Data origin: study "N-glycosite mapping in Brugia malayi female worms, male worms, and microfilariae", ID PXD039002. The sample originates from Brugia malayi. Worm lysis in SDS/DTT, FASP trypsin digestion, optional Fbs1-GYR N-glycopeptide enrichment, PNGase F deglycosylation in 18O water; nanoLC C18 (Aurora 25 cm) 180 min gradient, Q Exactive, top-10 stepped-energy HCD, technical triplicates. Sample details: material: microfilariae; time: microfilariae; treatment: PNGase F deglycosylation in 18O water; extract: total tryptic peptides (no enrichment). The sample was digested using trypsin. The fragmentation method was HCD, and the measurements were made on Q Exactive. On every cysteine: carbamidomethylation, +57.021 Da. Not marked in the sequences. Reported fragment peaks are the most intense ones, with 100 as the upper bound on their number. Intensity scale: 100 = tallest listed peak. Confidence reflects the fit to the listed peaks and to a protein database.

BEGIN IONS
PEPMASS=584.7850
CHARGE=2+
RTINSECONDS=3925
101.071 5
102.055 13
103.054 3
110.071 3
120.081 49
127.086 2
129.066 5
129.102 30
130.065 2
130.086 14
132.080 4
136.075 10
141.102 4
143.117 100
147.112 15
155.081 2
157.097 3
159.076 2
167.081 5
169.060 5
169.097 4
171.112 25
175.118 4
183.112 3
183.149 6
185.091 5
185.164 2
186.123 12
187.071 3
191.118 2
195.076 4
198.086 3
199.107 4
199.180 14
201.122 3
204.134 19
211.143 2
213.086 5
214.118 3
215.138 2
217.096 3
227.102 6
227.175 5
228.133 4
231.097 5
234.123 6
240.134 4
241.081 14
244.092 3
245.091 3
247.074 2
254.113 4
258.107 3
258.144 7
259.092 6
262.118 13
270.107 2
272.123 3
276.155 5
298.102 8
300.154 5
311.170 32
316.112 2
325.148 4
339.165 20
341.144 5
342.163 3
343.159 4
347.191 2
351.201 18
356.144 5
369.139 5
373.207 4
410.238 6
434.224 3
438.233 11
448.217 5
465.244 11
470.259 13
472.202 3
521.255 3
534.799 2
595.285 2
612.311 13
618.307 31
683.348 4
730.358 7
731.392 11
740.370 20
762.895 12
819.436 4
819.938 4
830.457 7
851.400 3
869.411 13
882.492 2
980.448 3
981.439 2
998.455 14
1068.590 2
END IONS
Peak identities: 147.11 y1 +K, 204.13 y2 +G, 351.20 y3 +F, 465.24 y4 +N, 612.31 y5 +F, 683.35 y6 +A, 740.37 y7 +G, 869.41 y8 +E, 998.46 y9 +E, 171.11 b2 +GI, 300.15 b3 +E, 129.10 y1-H2O, 130.09 y1-NH3, 186.12 y2-H2O, 448.22 y4-NH3, 595.29 y5-NH3, 851.40 y8-H2O, 980.45 y9-H2O, 143.12 a2, 101.07 int GA-CO, 129.07 int GA, 159.08 int EG-CO, 169.06 int EG-H2O, 187.07 int EG, 231.10 int EE-CO, 234.12 int FN-CO, 241.08 int EE-H2O, 258.11 int EGA, 259.09 int EE, 262.12 int FN, 298.10 int EEG-H2O, 316.11 int EEG, 102.06 Imm-E, 120.08 Imm-F
Candidates:
1. GIEEGAFNFGK	secure, 99%
Modified residues: none
Elemental formula: C53H77N13O17
Theoretical neutral mass: 1167.5560 Da
Matched intensity: 56%
Observed mass: 1167.555 Da